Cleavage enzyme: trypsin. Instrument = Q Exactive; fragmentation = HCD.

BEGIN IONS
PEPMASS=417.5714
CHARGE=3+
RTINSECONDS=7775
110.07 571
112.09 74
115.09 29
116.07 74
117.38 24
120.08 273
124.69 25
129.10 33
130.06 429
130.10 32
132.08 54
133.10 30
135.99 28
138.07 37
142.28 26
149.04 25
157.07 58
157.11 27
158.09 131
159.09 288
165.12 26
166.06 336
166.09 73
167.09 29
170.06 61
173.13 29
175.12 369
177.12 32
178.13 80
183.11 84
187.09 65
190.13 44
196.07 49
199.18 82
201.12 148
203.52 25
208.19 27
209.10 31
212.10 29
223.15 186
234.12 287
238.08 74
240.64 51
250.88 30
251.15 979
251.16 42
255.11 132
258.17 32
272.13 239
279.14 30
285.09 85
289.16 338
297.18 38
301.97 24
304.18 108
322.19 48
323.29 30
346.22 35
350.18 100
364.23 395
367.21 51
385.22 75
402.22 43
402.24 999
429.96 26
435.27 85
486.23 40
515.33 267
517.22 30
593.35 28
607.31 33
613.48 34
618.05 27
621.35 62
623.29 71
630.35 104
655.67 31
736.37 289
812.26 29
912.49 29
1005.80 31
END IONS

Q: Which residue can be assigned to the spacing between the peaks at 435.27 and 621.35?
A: Gap of 186.08 observed, consistent with residue mass 186.08 for tryptophan (W).

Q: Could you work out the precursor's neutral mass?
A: In daltons, 1249.692, from (m/z − 1.00728) × 3.

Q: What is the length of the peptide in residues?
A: The peptide has 10 residues.

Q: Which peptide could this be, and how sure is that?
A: IHIAWDILNR
Posterior probability: 99%
Other contenders: nothing close

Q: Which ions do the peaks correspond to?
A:
| m/z | ion |
|---|---|
| 110.07 | H immonium |
| 112.09 | R-NH3 immonium |
| 157.11 | y1-H2O |
| 158.09 | y1-NH3 |
| 159.09 | W immonium |
| 175.12 | y1 |
| 223.15 | a2 |
| 251.15 | b2 |
| 258.17 | y4^2+ |
| 272.13 | y2-NH3 |
| 289.16 | y2 |
| 322.19 | HIA internal |
| 346.22 | b3-H2O |
| 364.23 | b3 |
| 385.22 | y3-NH3 |
| 402.24 | y3 |
| 435.27 | b4 |
| 486.23 | IAWD internal |
| 515.33 | y4 |
| 593.35 | a5 |
| 621.35 | b5 |
| 630.35 | y5 |
| 736.37 | b6 |

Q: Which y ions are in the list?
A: y1, y2, y3, y4 and y5.

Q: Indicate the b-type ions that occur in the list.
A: b2, b3, b4, b5 and b6.